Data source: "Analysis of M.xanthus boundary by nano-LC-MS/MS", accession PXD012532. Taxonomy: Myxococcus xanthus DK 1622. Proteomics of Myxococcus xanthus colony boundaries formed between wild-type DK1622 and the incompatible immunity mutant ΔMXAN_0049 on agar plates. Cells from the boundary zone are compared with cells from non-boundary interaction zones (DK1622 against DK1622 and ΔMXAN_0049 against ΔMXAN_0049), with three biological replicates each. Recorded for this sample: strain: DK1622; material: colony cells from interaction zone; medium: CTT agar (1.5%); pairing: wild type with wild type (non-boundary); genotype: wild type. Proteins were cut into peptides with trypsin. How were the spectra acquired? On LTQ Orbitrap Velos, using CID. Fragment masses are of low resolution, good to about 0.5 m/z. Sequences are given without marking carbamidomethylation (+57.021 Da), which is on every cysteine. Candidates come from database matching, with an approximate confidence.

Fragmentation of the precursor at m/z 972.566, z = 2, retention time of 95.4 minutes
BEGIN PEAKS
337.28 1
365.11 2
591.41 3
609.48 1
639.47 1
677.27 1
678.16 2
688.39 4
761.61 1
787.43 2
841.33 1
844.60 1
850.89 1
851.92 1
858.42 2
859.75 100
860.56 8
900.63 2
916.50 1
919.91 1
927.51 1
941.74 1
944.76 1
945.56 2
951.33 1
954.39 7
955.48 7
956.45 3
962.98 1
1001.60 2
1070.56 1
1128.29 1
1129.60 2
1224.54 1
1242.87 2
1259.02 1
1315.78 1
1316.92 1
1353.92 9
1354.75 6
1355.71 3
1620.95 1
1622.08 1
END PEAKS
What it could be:
* LLPGPLPPAVLDTATELAR (fairly high, 90%)
Modified residues: none | Share of listed intensity explained: 67% | Observed mass: 1943.117 Da
Explained peaks: y17++ = 859.75, y13 = 1353.92, b10 = 955.48, y13 iso1 = 1354.75, b7 = 688.39, b6 = 591.41, b10 iso1 = 956.45